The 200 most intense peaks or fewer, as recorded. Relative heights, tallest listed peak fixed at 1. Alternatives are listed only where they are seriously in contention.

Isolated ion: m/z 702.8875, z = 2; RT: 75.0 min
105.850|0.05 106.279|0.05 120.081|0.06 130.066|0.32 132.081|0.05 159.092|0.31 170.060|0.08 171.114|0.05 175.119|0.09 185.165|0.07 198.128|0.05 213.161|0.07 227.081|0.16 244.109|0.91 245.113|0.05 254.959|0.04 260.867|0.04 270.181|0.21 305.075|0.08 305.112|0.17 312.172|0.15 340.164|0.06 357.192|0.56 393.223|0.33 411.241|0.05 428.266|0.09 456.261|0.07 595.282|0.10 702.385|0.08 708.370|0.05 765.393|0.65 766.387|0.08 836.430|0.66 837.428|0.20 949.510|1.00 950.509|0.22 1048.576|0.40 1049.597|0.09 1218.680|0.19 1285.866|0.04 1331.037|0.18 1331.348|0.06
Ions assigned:
y1 +R: 175.119
y3 +FA: 393.223
y5 +SD: 595.282
y6 +I: 708.370
y7 +G: 765.393
y8 +A: 836.430
y9 +L: 949.510
y10 +V: 1048.576
y12 +GL: 1218.680
b2 +WG: 244.109
b3 +L: 357.192
b4 +V: 456.261
a4: 428.266
GL internal: 171.114
LV-CO internal: 185.165
LV internal: 213.161
GLV internal: 270.181
Imm-F: 120.081
Imm-W: 159.092
b2+i: 245.113
y8+i: 837.428
y9+i: 950.509
Suggested sequence: WGLVLAGISDFAR (confidence 99%)
Modified residues: none
Molecular formula: C66H101N17O17
Theoretical neutral mass: 1403.7561 Da
Mass error: +3.1 ppm
Explained intensity: 77%
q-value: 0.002
Protein's organism: Sordaria macrospora
Measured neutral mass: 1403.760 Da

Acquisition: Sampled organism(s): Sordaria macrospora. The digesting enzyme was trypsin. How were the spectra acquired? On Q Exactive HF, using HCD.